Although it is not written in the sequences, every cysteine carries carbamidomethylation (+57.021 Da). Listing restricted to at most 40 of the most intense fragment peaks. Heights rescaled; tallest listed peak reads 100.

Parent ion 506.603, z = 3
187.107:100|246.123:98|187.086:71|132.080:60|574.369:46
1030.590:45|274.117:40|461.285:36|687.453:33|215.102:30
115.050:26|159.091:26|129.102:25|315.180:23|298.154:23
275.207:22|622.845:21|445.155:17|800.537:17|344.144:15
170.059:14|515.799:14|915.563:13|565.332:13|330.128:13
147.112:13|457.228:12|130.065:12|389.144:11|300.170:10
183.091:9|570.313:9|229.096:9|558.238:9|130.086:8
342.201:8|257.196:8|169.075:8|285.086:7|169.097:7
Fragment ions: y1 +K at 147.112, y2 +K at 275.207, y3 +W at 461.285, y4 +L at 574.369, y5 +L at 687.453, y6 +L at 800.537, y7 +D at 915.563, y8 +D at 1030.590, y8^2 at 515.799, y9^2 +V at 565.332, y10^2 +D at 622.845, b2 +SW at 274.117, b3 +D at 389.144, y1-18 at 129.102, y1-17 at 130.086, y2-18 at 257.196, a2 at 246.123, internal DV-28 at 187.107, internal DV at 215.102, internal LW at 300.170, internal WK at 315.180, internal DVD at 330.128, internal DLL at 342.201, internal DDL at 344.144, internal DVDD at 445.155, internal DDLL at 457.228, immonium W at 159.091
Interpretation: SWDVDDLLLWKK
Conf.: 99%
Monoisotopic mass: 1516.7926 Da
Protein: Probable tubulin polyglutamylase TTLL2 (TTLL2, Q9BWV7)
Organism: Homo sapiens
Measured neutral mass: 1516.787 Da
Residues whose order the peaks leave open: S1-W2

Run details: Species sampled: Homo sapiens. The peptides come from proteins digested with trypsin. The method of fragmentation was HCD.